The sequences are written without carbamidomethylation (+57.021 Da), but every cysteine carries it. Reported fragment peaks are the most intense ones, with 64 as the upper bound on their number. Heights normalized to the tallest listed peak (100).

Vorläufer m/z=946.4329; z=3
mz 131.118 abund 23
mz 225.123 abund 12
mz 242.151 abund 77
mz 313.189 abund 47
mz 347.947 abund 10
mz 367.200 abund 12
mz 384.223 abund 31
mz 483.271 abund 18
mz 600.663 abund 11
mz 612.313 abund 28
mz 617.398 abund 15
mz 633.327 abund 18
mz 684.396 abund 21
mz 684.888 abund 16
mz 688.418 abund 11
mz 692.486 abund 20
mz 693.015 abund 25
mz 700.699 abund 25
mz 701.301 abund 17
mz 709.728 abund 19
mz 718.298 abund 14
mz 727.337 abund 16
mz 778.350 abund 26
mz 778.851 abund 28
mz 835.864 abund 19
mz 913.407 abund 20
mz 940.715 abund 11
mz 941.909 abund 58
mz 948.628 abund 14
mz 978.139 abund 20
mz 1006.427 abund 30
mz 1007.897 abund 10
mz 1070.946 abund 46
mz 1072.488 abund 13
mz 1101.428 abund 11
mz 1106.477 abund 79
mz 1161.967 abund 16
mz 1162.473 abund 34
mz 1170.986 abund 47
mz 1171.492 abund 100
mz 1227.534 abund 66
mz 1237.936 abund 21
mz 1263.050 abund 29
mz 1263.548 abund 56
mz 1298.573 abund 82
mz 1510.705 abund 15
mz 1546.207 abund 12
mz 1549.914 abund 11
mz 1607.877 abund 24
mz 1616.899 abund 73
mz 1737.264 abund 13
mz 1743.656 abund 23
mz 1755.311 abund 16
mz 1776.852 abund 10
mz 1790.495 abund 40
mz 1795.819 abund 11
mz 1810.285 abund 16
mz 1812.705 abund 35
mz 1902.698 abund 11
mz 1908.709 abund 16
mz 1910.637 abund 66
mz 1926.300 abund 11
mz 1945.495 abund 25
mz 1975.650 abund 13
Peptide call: LQAALEAEEPDDERELDADDEPGRPG (99%)
Calculated monoisotopic mass: 2836.2635 Da | Bonds covered: 14 of 25 | Taxon: Homo sapiens | Neutral mass: 2836.277 Da | Residues whose order the peaks leave open: L1-Q2, P10-D11, E13-D17, A18-D19, P22-G26
Explained peaks: 225.123 b2-NH3, 242.151 b2, 313.189 b3, 367.200 b4-NH3, 384.223 b4, 483.271 y5, 612.313 y6, 727.337 y7, 778.350 y14 2+, 778.851 y14 2+ M+1, 835.864 y15 2+, 913.407 y9, 941.909 y17 2+, 1006.427 y18 2+, 1070.946 y19 2+, 1106.477 y20 2+, 1161.967 y21-H2O 2+, 1162.473 y21-NH3 2+, 1170.986 y21 2+, 1171.492 y21 2+ M+1, 1227.534 y22 2+, 1263.050 y23 2+, 1263.548 y23 2+ M+1, 1298.573 y24 2+

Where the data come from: Material from Homo sapiens was analysed. Conditions of this sample: strain: Kit225; material: T-cells; silac mix: unstimulated (light), IL-2 5 min (medium), IL-15 5 min (heavy); method: triple SILAC, Q Exactive; extract: phosphotyrosine immunoprecipitation, TiO2 phosphopeptide enrichment. These are HCD spectra.